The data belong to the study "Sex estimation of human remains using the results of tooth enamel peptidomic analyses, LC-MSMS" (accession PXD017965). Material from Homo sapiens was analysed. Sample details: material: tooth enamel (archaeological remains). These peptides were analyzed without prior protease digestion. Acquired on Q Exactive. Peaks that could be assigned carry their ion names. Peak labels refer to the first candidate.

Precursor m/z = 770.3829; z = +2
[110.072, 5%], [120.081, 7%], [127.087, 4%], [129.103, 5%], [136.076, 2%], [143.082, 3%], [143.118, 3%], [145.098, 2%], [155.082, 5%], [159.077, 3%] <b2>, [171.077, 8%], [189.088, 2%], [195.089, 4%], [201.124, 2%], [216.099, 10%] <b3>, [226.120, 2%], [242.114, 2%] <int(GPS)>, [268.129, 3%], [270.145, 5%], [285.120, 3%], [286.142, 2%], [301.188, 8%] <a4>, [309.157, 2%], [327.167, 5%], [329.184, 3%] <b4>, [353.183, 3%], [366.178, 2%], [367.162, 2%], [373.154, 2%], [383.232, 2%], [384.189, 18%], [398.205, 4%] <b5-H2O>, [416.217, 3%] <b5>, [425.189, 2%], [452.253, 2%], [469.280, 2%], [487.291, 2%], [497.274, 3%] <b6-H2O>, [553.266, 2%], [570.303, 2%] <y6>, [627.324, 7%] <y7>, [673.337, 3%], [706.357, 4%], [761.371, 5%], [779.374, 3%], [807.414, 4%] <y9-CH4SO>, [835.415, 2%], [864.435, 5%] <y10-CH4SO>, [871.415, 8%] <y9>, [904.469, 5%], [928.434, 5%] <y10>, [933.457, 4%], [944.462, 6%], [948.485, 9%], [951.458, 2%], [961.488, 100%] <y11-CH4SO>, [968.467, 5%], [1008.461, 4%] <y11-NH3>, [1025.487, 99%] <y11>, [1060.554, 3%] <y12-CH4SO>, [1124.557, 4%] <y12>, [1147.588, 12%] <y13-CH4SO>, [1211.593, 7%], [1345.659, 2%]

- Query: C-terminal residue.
  G, glycine.

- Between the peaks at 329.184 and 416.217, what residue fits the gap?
  Observed 87.033, residue mass 87.032, matched to serine (S).

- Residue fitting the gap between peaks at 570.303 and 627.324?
  Delta = 57.021; match: glycine (G) (residue mass 57.021).

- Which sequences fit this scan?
  TGGISVPGPM[Oxidation]GPSGPRG 99%

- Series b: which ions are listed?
  b2, b3, b4 and b5.

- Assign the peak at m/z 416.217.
  The identity of the m/z 416.217 peak is b5: the first 5 residues (TGGIS), charge 1+.